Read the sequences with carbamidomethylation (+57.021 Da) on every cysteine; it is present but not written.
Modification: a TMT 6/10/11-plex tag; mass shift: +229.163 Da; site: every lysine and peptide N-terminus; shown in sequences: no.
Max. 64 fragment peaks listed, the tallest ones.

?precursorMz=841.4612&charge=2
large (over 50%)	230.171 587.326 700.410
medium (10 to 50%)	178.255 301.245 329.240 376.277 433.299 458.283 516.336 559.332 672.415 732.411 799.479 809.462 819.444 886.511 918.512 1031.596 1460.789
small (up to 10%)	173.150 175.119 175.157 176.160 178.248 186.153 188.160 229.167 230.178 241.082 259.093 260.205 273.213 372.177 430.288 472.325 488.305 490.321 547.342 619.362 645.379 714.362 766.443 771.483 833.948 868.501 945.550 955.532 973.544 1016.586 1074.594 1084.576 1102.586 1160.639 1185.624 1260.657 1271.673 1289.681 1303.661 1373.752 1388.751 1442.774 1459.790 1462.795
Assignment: VEELVSSEM[Oxidation]GK
Confidence in the match: 0.99
Molecular formula: C66[13C]8H126N14[15N]2O25S
Monoisotopic mass: 1680.9010 Da
Intensity explained: 84%
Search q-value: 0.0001
From protein: Nucleoid-associated protein Dhaf_0051 (Dhaf_0051, B8FY15)
Protein positions: 89-99
Protein's organism: Desulfitobacterium hafniense
Neutral mass: 1680.908 Da
Residues the ladder does not order: none
Explained peaks:
230.171: cleaved tag
241.082: internal EE-18
259.093: internal EE
301.245: a1
329.240: b1
372.177: internal EEL
376.277: y1
430.288: a2
433.299: y2
458.283: b2
516.336: y3-64
559.332: a3
587.326: b3
645.379: y4-64
672.415: a4
700.410: b4
732.411: y5-64
771.483: a5
799.479: b5
809.462: parent-64^2+
819.444: y6-64
868.501: b6-18
886.511: b6
918.512: y7-64
945.550: a7
955.532: b7-18
973.544: b7
1031.596: y8-64
1074.594: a8
1084.576: b8-18
1102.586: b8
1160.639: y9-64
1185.624: b9-64
1289.681: y10-64

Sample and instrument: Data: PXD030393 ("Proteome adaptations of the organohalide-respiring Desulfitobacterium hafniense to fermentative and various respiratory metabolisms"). The sample was taken from Desulfitobacterium hafniense DCB-2. Experimental condition: strain: DCB-2; material: cells; extract: OFF-Gel peptide fraction; fraction: 01. Peptides were produced with trypsin as the protease. The instrument in this experiment was Orbitrap Fusion Lumos; ions were fragmented by HCD.